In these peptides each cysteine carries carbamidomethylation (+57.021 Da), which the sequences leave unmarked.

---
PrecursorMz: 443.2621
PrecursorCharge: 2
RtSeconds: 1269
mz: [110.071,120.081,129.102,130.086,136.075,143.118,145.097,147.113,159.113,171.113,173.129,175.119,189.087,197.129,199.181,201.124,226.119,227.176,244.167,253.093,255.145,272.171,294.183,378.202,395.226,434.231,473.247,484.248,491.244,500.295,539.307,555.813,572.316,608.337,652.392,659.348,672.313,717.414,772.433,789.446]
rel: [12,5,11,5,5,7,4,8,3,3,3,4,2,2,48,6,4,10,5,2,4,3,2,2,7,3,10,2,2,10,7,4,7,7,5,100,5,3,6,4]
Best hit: LISVSNPR (near certain)
Mods: none
Chemical formula: C38H68N12O12
Calculated monoisotopic mass: 884.5080 Da
Matched intensity: 59%
Cleavages seen: 6 of 7
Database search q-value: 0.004
Source protein: 26S proteasome non-ATPase regulatory subunit 2 (Psmd2, Q8VDM4)
Location: 696-703
Termini: one end was not made by the enzyme
Identified fragments: 659.348 -> y6, 199.181 -> a2, 227.176 -> b2, 473.247 -> y4, 572.316 -> y5, 772.433 -> y7, 201.124 -> int IS, 175.119 -> y1, 255.145 -> y2-17, 173.129 -> int IS-28, 272.171 -> y2

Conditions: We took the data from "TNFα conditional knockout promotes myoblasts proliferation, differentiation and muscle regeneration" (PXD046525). Sample species: Mus musculus. Conditions of this sample: material: primary myoblasts; genotype: floxed control (Tnf flox); time: 2 days differentiation; extract: cytoplasmic protein fraction. The protease here was trypsin. Which instrument and fragmentation? Orbitrap Exploris 480 and HCD.